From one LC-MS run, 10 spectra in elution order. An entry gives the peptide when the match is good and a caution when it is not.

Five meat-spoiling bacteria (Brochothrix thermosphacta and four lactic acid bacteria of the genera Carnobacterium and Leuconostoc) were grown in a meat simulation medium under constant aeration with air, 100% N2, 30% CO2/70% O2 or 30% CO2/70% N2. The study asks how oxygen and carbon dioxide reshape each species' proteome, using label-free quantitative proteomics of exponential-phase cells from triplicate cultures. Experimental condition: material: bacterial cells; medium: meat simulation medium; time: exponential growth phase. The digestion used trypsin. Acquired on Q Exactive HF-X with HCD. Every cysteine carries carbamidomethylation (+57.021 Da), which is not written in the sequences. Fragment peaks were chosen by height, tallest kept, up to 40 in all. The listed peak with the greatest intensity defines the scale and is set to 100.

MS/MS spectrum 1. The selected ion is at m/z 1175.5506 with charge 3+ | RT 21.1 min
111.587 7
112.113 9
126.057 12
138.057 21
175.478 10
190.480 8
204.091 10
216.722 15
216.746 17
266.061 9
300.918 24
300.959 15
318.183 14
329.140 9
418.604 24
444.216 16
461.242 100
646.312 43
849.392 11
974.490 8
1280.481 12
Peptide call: no reliable match
Observed mass: 3523.630 Da

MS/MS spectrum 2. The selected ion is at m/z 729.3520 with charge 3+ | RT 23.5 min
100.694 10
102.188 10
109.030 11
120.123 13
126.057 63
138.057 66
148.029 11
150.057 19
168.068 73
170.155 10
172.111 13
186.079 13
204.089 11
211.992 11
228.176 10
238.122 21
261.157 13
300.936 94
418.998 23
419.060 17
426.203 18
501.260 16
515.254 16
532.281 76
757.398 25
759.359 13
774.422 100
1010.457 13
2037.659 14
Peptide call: not identified
Observed mass: 2185.034 Da

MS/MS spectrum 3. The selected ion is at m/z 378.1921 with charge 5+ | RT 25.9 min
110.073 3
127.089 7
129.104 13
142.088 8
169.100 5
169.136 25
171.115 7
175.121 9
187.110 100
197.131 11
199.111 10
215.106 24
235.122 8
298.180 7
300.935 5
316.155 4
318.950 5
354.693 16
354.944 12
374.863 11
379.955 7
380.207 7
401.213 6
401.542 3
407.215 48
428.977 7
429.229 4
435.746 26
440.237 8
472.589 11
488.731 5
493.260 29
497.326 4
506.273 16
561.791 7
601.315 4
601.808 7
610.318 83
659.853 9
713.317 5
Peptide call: unknown
Observed mass: 1885.924 Da

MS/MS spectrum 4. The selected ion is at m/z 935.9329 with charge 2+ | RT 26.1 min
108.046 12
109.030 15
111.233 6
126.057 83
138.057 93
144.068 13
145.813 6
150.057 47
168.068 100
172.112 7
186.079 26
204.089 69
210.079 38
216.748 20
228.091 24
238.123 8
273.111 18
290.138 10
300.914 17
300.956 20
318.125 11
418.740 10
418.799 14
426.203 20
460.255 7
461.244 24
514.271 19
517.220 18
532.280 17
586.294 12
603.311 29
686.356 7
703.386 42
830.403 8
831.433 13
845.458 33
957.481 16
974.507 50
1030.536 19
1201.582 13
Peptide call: no reliable match
Observed mass: 1869.851 Da

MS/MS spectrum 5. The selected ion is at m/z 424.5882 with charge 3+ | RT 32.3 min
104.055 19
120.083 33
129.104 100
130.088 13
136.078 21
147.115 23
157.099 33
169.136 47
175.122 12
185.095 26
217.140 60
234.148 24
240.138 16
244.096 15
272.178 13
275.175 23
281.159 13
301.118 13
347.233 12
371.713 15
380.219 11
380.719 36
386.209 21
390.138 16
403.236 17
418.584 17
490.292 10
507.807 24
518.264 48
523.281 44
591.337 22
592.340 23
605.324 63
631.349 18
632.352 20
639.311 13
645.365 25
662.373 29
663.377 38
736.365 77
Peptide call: EKAGIKDELIR
Confidence: moderate, 80%
Observed mass: 1270.743 Da
Identified fragments:
175.122: y1+
645.365: y5+
507.807: y9++
386.209: b4+
371.713: b7++
240.138: b2-H2O+
185.095: b4-NH3++
418.584: p-H2O+++

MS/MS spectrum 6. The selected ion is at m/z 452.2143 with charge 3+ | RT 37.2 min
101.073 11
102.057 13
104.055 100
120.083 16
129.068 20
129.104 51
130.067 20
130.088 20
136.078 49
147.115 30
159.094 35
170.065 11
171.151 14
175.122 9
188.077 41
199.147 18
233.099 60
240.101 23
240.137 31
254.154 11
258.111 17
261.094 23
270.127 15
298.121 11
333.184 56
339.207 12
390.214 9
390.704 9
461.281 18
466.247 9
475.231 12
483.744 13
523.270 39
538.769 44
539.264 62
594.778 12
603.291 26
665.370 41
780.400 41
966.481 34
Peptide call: no peptide assigned
Observed mass: 1353.621 Da

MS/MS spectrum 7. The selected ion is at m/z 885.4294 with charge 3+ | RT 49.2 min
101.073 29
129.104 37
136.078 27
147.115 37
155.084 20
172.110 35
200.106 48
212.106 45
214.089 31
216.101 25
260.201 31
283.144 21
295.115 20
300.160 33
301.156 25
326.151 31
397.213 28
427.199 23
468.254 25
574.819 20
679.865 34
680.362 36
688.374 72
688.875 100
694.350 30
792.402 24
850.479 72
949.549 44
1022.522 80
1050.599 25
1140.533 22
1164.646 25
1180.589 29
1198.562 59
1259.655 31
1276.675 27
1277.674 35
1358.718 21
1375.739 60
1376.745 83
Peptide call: FM(+15.99)ANMPTEEVFTAPDANRADGVVR
Confidence: very weak, 30%
Observed mass: 2653.266 Da
Identified fragments:
1022.522: y19++
1180.589: y22++
295.115: b2+
300.160: y6-NH3++

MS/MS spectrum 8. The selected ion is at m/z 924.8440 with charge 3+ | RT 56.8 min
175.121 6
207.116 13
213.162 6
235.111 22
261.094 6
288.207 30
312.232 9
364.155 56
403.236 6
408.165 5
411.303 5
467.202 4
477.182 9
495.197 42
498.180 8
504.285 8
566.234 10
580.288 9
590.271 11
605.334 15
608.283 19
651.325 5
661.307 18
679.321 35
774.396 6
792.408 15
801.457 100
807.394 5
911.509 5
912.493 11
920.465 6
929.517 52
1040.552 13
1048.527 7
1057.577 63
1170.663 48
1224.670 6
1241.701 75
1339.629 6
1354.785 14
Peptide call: no peptide assigned
Observed mass: 2771.510 Da

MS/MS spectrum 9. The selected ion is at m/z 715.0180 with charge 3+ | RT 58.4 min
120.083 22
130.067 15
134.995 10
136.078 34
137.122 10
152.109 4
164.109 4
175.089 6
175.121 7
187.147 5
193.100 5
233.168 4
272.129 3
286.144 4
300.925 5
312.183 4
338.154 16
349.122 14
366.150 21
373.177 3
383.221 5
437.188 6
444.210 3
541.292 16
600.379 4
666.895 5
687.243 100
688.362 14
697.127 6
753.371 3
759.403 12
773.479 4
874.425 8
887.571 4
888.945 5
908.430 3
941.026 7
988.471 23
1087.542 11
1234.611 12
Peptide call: none found
Observed mass: 2142.032 Da

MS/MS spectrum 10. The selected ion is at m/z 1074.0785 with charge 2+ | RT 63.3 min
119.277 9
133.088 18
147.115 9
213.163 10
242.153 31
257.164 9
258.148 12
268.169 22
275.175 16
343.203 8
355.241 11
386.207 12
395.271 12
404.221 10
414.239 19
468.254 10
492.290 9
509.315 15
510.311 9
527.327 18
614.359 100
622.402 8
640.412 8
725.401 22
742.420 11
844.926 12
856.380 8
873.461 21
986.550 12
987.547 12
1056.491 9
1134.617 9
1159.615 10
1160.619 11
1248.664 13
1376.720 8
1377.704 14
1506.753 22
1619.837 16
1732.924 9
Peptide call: not identified
Observed mass: 2146.142 Da